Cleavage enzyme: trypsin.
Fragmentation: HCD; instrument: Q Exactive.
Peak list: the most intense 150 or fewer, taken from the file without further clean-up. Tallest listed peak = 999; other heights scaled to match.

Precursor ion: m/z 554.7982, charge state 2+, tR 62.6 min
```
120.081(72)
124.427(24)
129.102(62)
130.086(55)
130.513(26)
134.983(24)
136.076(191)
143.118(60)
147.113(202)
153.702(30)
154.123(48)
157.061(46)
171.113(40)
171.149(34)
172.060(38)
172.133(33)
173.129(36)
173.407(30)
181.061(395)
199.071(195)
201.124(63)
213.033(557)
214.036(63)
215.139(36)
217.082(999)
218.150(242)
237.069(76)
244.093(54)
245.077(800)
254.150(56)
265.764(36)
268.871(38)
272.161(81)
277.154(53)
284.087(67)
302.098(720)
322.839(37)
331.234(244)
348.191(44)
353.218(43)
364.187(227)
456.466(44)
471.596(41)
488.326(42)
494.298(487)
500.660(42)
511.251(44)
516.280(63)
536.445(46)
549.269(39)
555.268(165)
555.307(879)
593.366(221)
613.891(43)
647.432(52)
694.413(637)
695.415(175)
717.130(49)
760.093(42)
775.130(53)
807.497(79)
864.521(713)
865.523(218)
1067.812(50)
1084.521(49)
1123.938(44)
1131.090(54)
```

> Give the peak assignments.
147.113: y1
218.150: y2
331.234: y3
494.298: y4
593.366: y5
694.413: y6
807.497: y7
864.521: y8
245.077: b2
302.098: b3
129.102: y1-H2O
130.086: y1-NH3
201.124: y2-NH3
284.087: b3-H2O
217.082: a2
143.118: internal-GL-CO
171.113: internal-GL
215.139: internal-LT
254.150: internal-GLT-H2O
272.161: internal-GLT
277.154: internal-YL
348.191: internal-YLA
364.187: internal-TVY
136.076: immonium Y
695.415: y6 iso1
865.523: y8 iso1

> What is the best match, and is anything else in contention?
1. DEGLTVYLAK (confidence 99%)

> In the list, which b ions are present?
b2 and b3.

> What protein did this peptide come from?
Ion-translocating oxidoreductase complex subunit G (rnfG, A0A2K8UFE3), residues 72 to 81.

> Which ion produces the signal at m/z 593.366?
m/z 593.366 represents y5, namely the last 5 residues (VYLAK), charge 1+.